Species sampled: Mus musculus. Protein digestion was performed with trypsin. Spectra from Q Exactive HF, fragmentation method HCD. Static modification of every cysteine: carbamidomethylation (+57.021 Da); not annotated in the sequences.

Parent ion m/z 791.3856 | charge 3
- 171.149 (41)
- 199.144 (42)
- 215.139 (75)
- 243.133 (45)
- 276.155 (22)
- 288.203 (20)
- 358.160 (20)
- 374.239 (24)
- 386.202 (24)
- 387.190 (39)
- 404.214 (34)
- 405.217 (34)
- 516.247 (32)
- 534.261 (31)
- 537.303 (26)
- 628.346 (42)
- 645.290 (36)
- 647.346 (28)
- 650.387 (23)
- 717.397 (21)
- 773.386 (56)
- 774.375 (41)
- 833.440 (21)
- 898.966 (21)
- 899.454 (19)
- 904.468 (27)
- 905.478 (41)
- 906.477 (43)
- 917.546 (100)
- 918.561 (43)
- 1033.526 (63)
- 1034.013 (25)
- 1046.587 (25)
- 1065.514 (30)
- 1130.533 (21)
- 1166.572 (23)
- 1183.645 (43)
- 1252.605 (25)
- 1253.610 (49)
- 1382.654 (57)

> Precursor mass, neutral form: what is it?
The expression (m/z − 1.00728) × 3 evaluates to 2371.135 Da.

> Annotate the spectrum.
374.24	y3
537.30	y4
650.39	y5
917.55	y8
1046.59	y9
1183.65	y10
717.40	y12²⁺
833.44	y14²⁺
898.97	y15²⁺
1065.51	y18²⁺
243.13	b2
358.16	b3
215.14	a2

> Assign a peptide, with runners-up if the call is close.
IEDM[+15.9949]AMMTHLHEPAVLYNLK (confidence 0.85); alternatively IEDMAM[+15.9949]MTHLHEPAVLYNLK (confidence 0.10)

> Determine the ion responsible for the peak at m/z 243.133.
The ion at m/z 243.133 is b2, corresponding to the first 2 residues (IE), charge 1+.

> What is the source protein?
Myosin-2 (Myh2, G3UW82), residues 88 to 107 (other genes whose proteins hold it: 3).

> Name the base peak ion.
The ion y8 gives the peak at m/z 917.546; it corresponds to the last 8 residues (PAVLYNLK), charge 1+.

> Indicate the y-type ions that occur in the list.
y3, y4, y5, y8, y9, y10, y12, y14, y15 and y18.